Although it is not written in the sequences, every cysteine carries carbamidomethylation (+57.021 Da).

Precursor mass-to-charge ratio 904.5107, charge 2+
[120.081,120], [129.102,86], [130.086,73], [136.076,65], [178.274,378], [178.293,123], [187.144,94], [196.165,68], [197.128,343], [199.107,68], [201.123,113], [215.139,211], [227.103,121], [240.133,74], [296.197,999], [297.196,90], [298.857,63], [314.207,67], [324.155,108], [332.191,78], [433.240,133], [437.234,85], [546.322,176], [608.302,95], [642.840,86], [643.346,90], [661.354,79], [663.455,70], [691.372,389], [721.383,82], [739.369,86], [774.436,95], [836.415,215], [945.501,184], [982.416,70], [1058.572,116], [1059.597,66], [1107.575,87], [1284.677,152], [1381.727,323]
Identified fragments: 129.102 y1-H2O; 130.086 y1-NH3; 187.144 a2; 197.128 b2-H2O; 199.107 int PE-CO; 201.123 int TV; 215.139 b2; 227.103 int PE; 296.197 b3-H2O; 314.207 b3; 324.155 int PPE; 332.191 y3; 433.240 y4; 546.322 y5; 608.302 int PPELGN; 642.840 y12++; 643.346 y6-H2O; 661.354 y6; 691.372 y13++; 774.436 y7; 945.501 y9; 1058.572 y10; 1284.677 y12; 1381.727 y13
Interpretation: LTVLPPELGNLDLTGQK
ID confidence: almost certain
Mods: none
Elemental formula: C81H138N20O26
Error: -1.3 ppm
Matched intensity: 71%
Neutral mass: 1807.007 Da
Residues the ladder does not order: L1-T2, P6-E7, G9-N10, G15-K17

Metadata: Sample: Homo sapiens. Conditions of this sample: material: conditioned medium; strain: leader subpopulation. Digestion was done with trypsin. Which instrument and fragmentation? Thermo Orbitrap Fusion Lumos Tribrid and HCD.